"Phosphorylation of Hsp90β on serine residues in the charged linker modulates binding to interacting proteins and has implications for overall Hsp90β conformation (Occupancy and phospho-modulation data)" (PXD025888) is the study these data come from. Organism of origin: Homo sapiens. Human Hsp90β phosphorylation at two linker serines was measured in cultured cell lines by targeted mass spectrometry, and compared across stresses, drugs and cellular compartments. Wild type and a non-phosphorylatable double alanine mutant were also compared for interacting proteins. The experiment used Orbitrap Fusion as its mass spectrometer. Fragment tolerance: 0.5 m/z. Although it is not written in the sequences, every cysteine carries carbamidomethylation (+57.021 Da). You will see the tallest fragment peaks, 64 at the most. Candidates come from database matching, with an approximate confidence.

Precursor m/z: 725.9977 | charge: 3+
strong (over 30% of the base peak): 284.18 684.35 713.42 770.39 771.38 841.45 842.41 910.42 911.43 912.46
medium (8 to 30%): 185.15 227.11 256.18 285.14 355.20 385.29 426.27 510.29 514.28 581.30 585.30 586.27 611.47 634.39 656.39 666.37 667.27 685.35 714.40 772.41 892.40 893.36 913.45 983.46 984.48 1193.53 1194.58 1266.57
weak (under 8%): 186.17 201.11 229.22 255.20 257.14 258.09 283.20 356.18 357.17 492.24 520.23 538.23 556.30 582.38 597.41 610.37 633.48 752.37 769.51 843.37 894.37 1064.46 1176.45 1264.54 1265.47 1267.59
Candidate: GPGASGEQPEPGEAAAGGAAEEAR(+10.01)
Match probability: 0.99
Also possible: -
Modified residues: a heavy SILAC label on R24
Molecular formula: C81[13C]6H136N24[15N]4O37
Calculated monoisotopic mass: 2174.9704 Da
Bond coverage: 16 of 23
Organism: Homo sapiens
Ion assignments:
770.39 y8
910.42 b10
841.45 y9
771.38 y8 13C
911.43 b10 13C
684.35 b8
912.46 y10
842.41 y9 13C
713.42 y7
256.18 y2
585.30 y5
185.15 y1
913.45 y10 13C
983.46 y11
685.35 b8 13C
1193.53 b13
714.40 y7 13C
666.37 b8-H2O
656.39 y6
514.28 y4
385.29 y3
1266.57 y14
984.48 y11 13C
1194.58 b13 13C
892.40 b10-H2O
586.27 y5 13C
1267.59 y14 13C
283.20 b4
556.30 b7
538.23 b7-H2O
1064.46 b12
1264.54 b14
255.20 a4
597.41 b13++
1265.47 b14 13C
492.24 y11++